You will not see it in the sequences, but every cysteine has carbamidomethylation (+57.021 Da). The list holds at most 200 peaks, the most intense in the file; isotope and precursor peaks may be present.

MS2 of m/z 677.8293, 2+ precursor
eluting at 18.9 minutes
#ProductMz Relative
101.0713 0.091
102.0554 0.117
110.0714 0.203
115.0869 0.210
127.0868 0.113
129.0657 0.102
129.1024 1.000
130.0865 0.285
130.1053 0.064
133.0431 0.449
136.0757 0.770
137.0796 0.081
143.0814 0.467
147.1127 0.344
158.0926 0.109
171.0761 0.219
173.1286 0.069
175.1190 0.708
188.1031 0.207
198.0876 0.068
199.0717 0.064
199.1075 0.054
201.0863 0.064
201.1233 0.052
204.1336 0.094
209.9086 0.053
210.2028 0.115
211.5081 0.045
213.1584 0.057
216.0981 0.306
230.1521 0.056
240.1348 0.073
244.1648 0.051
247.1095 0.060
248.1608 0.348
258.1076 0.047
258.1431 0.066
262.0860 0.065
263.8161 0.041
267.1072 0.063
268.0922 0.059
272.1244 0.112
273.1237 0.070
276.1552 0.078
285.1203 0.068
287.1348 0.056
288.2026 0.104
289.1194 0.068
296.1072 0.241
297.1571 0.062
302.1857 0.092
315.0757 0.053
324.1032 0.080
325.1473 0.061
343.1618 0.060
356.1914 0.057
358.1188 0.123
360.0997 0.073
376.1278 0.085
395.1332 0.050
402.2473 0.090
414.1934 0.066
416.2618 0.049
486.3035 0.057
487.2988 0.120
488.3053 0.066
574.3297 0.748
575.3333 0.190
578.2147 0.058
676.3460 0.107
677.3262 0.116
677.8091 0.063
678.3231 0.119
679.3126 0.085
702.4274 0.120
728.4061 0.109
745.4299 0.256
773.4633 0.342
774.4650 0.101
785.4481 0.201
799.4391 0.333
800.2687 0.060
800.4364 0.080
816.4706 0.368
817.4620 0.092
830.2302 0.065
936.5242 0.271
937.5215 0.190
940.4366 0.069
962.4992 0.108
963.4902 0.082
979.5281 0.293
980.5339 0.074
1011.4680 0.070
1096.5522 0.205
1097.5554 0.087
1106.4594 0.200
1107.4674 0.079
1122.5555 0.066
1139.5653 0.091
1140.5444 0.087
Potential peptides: {"NTCYAK[Carbamyl]SAQIR": "probable"}
Monoisotopic mass: 1353.6459 Da; Backbone bonds with an ion: 9 of 10; Protein: Small ribosomal subunit protein eS1 (PHATRDRAFT_17545, B7FPM3); Residues: 152-162; Organism: Phaeodactylum tricornutum; Residues the ladder does not order: N1-T2
Fragment ions: 175.1190 y1, 288.2026 y2, 416.2618 y3, 487.2988 y4, 574.3297 y5, 745.4299 y6, 816.4706 y7, 979.5281 y8, 1139.5653 y9, 216.0981 b2, 376.1278 b3, 158.0926 y1-NH3, 728.4061 y6-NH3, 799.4391 y7-NH3, 962.4992 y8-NH3, 198.0876 b2-H2O, 199.0717 b2-NH3, 358.1188 b3-H2O, 188.1031 a2, 287.1348 int. SAQ, 101.0713 immonium Q, 133.0431 immonium C(cam), 136.0757 immonium Y, 137.0796 immonium Y 13C, 488.3053 y4 13C, 575.3333 y5 13C, 800.4364 y7-NH3 13C, 980.5339 y8 13C

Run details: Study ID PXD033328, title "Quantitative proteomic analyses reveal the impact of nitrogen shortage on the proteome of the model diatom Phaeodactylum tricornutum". Species: Phaeodactylum tricornutum. Sample details: strain: Pt1 CCMP2561; material: cells; time: 7 days. The protein sample was treated with trypsin for digestion. The mass spectrometer used was Q Exactive HF, with HCD as the fragmentation method.